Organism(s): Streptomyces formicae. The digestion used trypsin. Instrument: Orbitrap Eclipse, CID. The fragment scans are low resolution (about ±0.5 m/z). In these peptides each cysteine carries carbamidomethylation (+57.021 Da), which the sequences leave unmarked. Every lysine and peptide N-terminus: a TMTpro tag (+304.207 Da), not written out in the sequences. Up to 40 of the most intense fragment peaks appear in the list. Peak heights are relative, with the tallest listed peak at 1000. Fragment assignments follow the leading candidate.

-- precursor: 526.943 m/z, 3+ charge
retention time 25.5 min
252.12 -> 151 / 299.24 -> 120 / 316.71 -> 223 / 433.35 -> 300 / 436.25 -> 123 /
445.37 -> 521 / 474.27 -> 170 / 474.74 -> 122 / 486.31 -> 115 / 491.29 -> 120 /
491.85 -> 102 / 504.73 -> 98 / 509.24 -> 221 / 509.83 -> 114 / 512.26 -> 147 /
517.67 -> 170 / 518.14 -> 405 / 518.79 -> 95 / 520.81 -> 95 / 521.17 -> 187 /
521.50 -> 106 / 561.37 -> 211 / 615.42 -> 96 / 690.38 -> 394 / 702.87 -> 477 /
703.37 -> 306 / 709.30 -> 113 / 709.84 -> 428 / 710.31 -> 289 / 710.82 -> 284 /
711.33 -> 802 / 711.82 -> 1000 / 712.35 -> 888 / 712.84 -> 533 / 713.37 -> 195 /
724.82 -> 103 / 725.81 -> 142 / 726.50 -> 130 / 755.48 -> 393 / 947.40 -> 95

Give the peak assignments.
[(316.71, "y5^2+"), (445.37, "y7^2+ +QE"), (509.83, "y8^2+ +E"), (433.35, "b1 +Q"), (561.37, "b2 +Q"), (690.38, "b3 +E"), (947.40, "b5 +QE"), (474.27, "b5^2+"), (702.87, "b9^2+"), (486.31, "y4-NH3"), (521.17, "p-H2O^3+")]

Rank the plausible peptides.
QQEQEEATRR, 99%